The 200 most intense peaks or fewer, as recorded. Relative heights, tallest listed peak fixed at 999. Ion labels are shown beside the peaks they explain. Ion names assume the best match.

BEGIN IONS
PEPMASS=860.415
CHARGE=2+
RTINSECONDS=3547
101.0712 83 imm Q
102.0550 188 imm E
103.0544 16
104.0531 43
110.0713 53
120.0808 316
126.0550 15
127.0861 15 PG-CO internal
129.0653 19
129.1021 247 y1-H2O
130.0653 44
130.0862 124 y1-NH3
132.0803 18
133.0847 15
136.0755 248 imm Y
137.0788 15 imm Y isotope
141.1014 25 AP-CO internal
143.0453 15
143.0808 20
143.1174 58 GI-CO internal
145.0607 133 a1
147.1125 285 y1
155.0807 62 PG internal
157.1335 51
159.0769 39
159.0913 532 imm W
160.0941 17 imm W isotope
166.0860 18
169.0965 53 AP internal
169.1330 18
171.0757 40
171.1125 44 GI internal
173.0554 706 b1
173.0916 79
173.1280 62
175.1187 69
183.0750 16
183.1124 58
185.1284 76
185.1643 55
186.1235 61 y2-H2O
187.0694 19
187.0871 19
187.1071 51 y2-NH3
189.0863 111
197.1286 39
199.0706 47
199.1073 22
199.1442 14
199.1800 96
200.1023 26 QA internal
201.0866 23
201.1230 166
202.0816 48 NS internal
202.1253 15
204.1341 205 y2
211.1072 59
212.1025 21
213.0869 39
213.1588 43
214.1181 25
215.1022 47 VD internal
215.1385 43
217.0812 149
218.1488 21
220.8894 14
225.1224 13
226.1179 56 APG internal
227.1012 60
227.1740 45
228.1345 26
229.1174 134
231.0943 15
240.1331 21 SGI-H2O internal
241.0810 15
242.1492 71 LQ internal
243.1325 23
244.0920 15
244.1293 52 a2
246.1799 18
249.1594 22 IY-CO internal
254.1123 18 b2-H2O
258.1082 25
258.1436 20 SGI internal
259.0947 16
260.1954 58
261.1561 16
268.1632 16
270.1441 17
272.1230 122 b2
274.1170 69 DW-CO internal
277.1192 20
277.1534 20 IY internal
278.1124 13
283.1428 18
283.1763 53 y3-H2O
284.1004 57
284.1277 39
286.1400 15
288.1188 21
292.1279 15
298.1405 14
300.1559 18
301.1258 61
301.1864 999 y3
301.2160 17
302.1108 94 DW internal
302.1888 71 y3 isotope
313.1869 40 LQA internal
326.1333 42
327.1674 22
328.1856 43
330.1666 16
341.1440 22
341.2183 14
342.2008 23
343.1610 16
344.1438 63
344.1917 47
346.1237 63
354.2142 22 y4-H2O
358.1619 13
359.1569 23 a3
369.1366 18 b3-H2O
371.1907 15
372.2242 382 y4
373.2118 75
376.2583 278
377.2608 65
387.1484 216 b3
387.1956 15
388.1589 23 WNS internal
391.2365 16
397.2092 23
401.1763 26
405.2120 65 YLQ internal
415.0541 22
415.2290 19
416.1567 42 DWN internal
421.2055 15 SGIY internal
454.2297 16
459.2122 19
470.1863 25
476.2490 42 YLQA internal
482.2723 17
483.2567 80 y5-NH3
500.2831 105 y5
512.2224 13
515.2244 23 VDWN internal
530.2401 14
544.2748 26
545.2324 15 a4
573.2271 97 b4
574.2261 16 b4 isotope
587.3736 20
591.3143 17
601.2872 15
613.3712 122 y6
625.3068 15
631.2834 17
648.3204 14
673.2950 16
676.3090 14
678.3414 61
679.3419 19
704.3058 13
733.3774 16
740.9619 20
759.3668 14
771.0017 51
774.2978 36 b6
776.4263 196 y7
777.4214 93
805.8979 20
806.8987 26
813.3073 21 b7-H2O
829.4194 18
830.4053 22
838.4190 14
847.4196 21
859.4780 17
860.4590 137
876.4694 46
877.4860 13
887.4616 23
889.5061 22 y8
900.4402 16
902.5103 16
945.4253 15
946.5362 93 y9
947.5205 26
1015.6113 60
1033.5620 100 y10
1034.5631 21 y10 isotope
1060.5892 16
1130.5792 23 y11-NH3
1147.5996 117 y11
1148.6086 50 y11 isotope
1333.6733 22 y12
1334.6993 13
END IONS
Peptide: (carb)-EVDWNSGIYLQAPGK - 90%
Mods: carbamylation on the N-terminus
Calculated mass: 1718.8264 Da
Intensity explained: 59%
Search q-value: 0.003
Protein: Peridinin-chlorophyll a-binding protein (PCP, A0A2U8YM09)
Location: 73-87
Measured neutral mass: 1718.815 Da

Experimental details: Source species: Prorocentrum donghaiense. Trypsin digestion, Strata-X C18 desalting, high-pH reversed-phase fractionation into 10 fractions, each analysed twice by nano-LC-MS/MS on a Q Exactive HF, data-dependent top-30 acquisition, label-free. Recorded for this sample: material: cells (field phytoplankton); setting: coastal sea, dinoflagellate bloom area; extract: tryptic peptides, high-pH reversed-phase fraction. The peptides result from digestion with trypsin. Mass spectrometer: Q Exactive HF. Fragmentation method: HCD.